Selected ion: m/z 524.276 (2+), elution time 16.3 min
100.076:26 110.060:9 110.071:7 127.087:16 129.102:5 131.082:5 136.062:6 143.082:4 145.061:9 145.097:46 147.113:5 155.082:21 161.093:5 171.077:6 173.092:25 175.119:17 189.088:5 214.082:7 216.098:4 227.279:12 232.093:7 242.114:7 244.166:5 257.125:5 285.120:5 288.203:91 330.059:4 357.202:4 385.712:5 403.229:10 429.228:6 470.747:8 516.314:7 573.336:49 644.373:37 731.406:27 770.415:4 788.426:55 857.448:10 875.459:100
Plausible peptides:
1. ATSGSAGLDLR: high, 99%
Modified residues: none | Theoretical neutral mass: 1046.5356 Da | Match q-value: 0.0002 | Measured neutral mass: 1046.537 Da | Peptide ends: one end was not made by the enzyme | Order taken from the database: A1-T2
Ion assignments:
145.061,int. SG
145.097,a2
155.082,b2-18
161.093,int. TS-28
171.077,int. TS-18
173.092,b2
175.119,y1
189.088,int. TS
214.082,int. SGS-18
216.098,int. GSA
232.093,int. SGS
242.114,b3-18
288.203,y2
357.202,y7-18(2+)
385.712,y8-18(2+)
403.229,y3
429.228,y9-18(2+)
516.314,y4
573.336,y5
644.373,y6
731.406,y7
770.415,y8-18
788.426,y8
857.448,y9-18
875.459,y9

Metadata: Proteolytic enzyme: trypsin. The peptide ions were fragmented by HCD.